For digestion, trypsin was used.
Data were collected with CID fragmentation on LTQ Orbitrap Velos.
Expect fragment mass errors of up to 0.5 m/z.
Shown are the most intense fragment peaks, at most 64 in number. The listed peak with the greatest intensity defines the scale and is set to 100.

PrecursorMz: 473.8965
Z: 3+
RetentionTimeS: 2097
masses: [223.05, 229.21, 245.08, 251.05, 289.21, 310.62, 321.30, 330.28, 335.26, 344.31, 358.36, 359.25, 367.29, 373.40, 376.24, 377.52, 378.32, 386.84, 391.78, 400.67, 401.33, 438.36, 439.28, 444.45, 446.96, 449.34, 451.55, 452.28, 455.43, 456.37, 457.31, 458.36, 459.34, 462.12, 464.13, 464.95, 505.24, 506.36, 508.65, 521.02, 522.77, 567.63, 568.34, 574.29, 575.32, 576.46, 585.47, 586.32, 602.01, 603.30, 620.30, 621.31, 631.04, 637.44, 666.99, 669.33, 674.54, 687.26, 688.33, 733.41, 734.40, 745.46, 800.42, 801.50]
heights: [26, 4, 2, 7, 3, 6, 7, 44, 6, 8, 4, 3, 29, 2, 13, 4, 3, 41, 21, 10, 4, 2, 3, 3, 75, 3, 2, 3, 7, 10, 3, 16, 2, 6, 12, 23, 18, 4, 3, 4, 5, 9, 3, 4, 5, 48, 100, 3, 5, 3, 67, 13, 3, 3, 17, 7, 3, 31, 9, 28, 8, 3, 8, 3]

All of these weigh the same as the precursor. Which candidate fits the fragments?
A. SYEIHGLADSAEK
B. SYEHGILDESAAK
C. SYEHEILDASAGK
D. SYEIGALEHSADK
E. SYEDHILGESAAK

Answer: B

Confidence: 99%
Peak identities:
289.21  y3
376.24  y4
505.24  y5
620.30  y6
310.62  y6++
733.41  y7
367.29  y7++
452.28  y9++
585.47  y11++
666.99  y12++
251.05  b2
574.29  b5
687.26  b6
800.42  b7
400.67  b7++
458.36  b8++
522.77  b9++
576.46  y11-H2O++
669.33  b6-H2O
391.78  b7-H2O++
223.05  a2
506.36  y5 iso1
621.31  y6 iso1
688.33  b6 iso1
734.40  y7 iso1
801.50  b7 iso1